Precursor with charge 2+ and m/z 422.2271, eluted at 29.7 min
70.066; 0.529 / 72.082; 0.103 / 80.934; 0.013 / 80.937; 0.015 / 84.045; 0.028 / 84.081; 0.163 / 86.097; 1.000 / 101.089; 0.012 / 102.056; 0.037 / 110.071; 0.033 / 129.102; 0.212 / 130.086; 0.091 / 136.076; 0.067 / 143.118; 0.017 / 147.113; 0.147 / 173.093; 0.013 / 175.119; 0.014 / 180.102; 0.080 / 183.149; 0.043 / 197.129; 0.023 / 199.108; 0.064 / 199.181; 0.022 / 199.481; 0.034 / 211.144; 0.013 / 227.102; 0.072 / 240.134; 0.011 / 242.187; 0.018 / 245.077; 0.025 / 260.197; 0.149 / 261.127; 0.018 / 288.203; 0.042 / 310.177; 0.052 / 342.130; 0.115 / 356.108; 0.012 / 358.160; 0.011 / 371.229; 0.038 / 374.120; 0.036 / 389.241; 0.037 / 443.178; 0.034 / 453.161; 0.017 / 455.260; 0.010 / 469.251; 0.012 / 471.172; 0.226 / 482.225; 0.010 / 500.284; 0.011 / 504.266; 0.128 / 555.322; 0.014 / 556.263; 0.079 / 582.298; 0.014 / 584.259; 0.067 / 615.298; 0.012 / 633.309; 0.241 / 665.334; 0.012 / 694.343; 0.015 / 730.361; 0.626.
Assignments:
147.113 → y1 +K
260.197 → y2 +L
389.241 → y3 +E
504.266 → y4 +D
633.309 → y5 +E
730.361 → y6 +P
211.144 → b2 +LP
584.259 → b5 +EDE
129.102 → y1-H2O
130.086 → y1-NH3
242.187 → y2-H2O
371.229 → y3-H2O
615.298 → y5-H2O
183.149 → a2
556.263 → a5
199.108 → internal-PE-CO
227.102 → internal-PE
245.077 → internal-ED
342.130 → internal-PED
356.108 → internal-EDE-H2O
358.160 → internal-DEL
374.120 → internal-EDE
471.172 → internal-PEDE
70.066 → P immonium
84.045 → E-H2O immonium
84.081 → K-NH3 immonium
86.097 → L/I immonium
102.056 → E immonium
Candidate: LPEDELK (prob. 99%)
Matched intensity: 85%
Bond coverage: 6 of 6
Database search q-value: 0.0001
Residues the ladder does not order: none

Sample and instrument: Material from Schistosoma mansoni was analysed. The digestion used trypsin.